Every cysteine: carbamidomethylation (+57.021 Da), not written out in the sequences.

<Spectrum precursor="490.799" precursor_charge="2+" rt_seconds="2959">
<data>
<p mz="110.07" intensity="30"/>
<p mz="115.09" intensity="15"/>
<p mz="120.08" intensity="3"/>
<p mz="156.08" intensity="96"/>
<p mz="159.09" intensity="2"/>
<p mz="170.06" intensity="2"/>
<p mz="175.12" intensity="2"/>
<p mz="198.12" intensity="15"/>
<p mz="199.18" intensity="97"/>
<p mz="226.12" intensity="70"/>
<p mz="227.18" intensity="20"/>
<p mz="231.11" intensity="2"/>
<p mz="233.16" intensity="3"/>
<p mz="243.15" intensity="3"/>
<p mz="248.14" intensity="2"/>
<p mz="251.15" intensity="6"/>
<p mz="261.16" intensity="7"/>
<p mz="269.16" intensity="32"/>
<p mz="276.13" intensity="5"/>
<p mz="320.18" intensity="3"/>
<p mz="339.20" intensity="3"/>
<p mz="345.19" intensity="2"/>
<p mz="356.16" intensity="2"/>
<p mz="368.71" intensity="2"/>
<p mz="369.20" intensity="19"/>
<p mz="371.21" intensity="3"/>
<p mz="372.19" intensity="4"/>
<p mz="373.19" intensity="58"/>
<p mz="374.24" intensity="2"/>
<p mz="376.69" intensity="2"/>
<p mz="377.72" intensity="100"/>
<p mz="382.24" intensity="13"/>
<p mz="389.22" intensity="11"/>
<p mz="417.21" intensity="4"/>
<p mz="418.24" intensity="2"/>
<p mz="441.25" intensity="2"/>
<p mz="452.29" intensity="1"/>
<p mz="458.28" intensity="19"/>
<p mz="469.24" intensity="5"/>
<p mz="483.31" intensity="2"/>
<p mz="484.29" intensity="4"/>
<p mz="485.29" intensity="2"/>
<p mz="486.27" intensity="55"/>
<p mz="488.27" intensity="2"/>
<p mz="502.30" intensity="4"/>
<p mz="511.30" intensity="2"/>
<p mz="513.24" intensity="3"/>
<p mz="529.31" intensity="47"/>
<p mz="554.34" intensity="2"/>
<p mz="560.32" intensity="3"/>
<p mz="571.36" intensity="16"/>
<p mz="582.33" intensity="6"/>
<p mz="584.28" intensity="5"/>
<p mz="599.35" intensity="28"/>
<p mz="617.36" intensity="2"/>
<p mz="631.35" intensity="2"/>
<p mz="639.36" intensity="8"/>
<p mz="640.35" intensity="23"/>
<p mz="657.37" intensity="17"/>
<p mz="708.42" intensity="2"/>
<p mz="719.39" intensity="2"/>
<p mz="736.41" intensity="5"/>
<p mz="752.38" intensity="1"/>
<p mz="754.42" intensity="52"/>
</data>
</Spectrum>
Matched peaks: y1 = 156.08, y2 = 269.16, y3 = 382.24, y4 = 529.31, y5 = 657.37, y6 = 754.42, y6²⁺ = 377.72, b2 = 227.18, b4 = 452.29, b5 = 599.35, y2-H2O = 251.15, y4-H2O = 511.30, y5-NH3 = 640.35, y6-NH3²⁺ = 369.20, b5-NH3 = 582.33, a2 = 199.18, a5 = 571.36, internal PQ-CO = 198.12, internal PQ = 226.12, internal FL-CO = 233.16, internal QF-CO = 248.14, internal FL = 261.16, internal QF = 276.13, internal LPQ = 339.20, internal PQF = 373.19, internal FLL = 374.24, internal QFL = 389.22, internal LPQF = 486.27, internal QFLL = 502.30, imm. H = 110.07, imm. F = 120.08
Best candidate: LLPQFLLH [99%]
Theoretical neutral mass: 979.5855 Da
Explained intensity: 87%
Species: Homo sapiens
Precursor neutral mass: 979.583 Da
Order not fixed by the main ion series: none

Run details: The sample analysed here came from Homo sapiens. Note that fragmentation was by HCD.